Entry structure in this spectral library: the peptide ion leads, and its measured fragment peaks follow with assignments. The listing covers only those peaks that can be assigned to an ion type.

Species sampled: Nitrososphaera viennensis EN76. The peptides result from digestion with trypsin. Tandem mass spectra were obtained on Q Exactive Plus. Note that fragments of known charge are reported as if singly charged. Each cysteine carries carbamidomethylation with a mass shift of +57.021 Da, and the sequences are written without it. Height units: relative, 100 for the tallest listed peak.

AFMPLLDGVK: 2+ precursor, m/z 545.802
84.081   2 [Imm-K-NH3]
86.097   10 [Imm-L/I]
104.053   65 [Imm-M]
120.081   51 [Imm-F]
129.102   7 [y1-H2O+]
130.086   4 [y1-NH3+]
147.113   11 [y1+]
183.149   4 [internal PL-CO]
191.118   97 [a2+]
211.144   3 [internal PL]
219.113   87 [b2+]
303.203   11 [y3+]
324.228   2 [internal PLL]
332.145   2 [b3-H2O+]
342.184   2 [internal MPL]
371.229   16 [y7++]
418.229   12 [y4+]
436.745   2 [y8++]
439.252   5 [internal PLLD]
531.313   13 [y5+]
644.398   10 [y6+]
741.450   100 [y7+]
872.483   21 [y8+]
ID confidence: 99%

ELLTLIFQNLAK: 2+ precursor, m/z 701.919
215.139   100 [a2+]
243.133   88 [b2+]
390.175   8 [internal FQN]
439.254   39 [b4-H2O+]
445.281   6 [y4+]
556.308   9 [y5-NH3+]
720.403   53 [y6+]
833.484   49 [y7+]
946.567   43 [y8+]
1047.606   39 [y9+]
1160.697   12 [y10+]
ID confidence: 99%

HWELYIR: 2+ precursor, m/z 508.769
86.097   9 [Imm-L/I]
110.072   100 [Imm-H]
136.076   3 [Imm-Y]
159.091   5 [Imm-W]
175.119   11 [y1+]
271.175   3 [y2-NH3+]
296.150   15 [a2+]
316.128   1 [internal WE]
324.145   11 [b2+]
429.213   1 [internal WEL]
435.179   1 [b3-H2O+]
564.350   6 [y4+]
693.393   24 [y5+]
879.472   35 [y6+]
ID confidence: 99%

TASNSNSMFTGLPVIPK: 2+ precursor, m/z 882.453
129.102   9 [y1-H2O+]
130.086   1 [y1-NH3+]
145.097   14 [a2+]
147.113   9 [y1+]
169.134   4 [internal PV-CO]
173.092   16 [b2+]
174.087   1 [internal SN-CO]
197.129   9 [internal PV]
202.083   9 [internal SN]
226.155   15 [y2-H2O+]
242.113   2 [b3-H2O+]
244.165   100 [y2+]
260.124   4 [b3+]
289.113   4 [internal SNS]
310.213   7 [internal LPV]
356.158   2 [b4-H2O+]
357.249   13 [y3+]
367.232   1 [internal GLPV]
374.167   1 [b4+]
461.198   2 [b5+]
553.371   50 [y5+]
645.245   1 [b7-NH3+]
662.276   2 [b7+]
723.474   7 [y7+]
824.523   16 [y8+]
971.596   19 [y9+]
1102.635   10 [y10+]
1189.657   10 [y11+]
1303.714   7 [y12+]
1390.741   6 [y13+]
ID confidence: 99%

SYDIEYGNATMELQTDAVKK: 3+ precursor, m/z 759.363
172.072   3 [internal GN]
201.124   19 [internal DI-CO]
215.139   2 [internal IE-CO]
223.108   100 [a2+]
229.118   7 [internal DI]
243.110   2 [internal GNA]
243.134   6 [internal IE]
251.103   26 [b2+]
265.118   5 [internal EY-CO]
275.103   4 [internal EY-H2O]
275.208   8 [y2+]
279.098   7 [internal YD]
293.114   1 [internal EY]
335.134   4 [internal YGN]
344.156   1 [internal GNAT]
358.160   9 [internal DIE]
362.138   1 [internal TME]
366.130   58 [b3+]
374.276   1 [y3+]
406.171   3 [internal YGNA]
445.314   6 [y4+]
560.339   2 [y5+]
661.388   6 [y6+]
772.426   3 [y7-NH3+]
789.450   8 [y7+]
902.529   15 [y8+]
1031.575   16 [y9+]
1145.590   4 [y10-NH3+]
1162.617   18 [y10+]
1263.658   27 [y11+]
1334.696   9 [y12+]
1505.768   16 [y14+]
1668.835   14 [y15+]
ID confidence: 99%